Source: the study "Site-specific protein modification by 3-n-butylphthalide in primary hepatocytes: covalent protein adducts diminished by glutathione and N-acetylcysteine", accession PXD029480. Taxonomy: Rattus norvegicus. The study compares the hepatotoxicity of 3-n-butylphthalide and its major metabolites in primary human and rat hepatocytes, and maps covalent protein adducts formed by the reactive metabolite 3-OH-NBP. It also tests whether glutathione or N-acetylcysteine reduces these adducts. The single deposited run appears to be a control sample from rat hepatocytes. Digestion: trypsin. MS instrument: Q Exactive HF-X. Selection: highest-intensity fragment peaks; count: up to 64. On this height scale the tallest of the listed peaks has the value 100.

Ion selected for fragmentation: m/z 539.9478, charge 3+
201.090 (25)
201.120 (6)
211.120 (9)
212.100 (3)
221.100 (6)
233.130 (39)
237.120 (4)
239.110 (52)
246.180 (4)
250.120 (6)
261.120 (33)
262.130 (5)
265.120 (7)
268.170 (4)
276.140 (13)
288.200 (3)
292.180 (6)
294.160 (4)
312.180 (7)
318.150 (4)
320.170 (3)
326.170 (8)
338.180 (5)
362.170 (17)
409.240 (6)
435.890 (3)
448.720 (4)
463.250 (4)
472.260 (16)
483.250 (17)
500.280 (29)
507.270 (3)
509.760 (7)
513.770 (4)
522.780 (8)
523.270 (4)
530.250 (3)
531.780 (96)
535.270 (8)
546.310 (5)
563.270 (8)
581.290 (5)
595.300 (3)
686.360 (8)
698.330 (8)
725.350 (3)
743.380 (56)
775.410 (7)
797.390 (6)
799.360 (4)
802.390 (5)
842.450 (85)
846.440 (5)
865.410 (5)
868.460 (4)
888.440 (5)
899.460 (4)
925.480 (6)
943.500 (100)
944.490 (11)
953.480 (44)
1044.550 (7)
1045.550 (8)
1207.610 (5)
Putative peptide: EAIPYTPATQHYVK - 99%
PTMs: none | Theoretical neutral mass: 1616.8199 Da | Share of listed intensity explained: 28% | Backbone bonds with an ion: 10 of 13 | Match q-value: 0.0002 | From protein: Heme oxygenase 1 (Hmox1, P06762) | Species: Rattus norvegicus | Stretches of unproven order: E1-A2, I3-P4, V13-K14
Fragment annotation: 201.090 b2, 246.180 y2, 362.170 internal PYT, 409.240 y3, 463.250 y8-H2O++, 472.260 y8++, 513.770 y9-H2O++, 522.780 y9++, 546.310 y4, 595.300 y10-H2O++, 698.330 internal PATQHY, 775.410 y6, 846.440 y7, 925.480 y8-H2O, 943.500 y8, 944.490 b9, 1044.550 y9, 1045.550 y9 13C, 1207.610 y10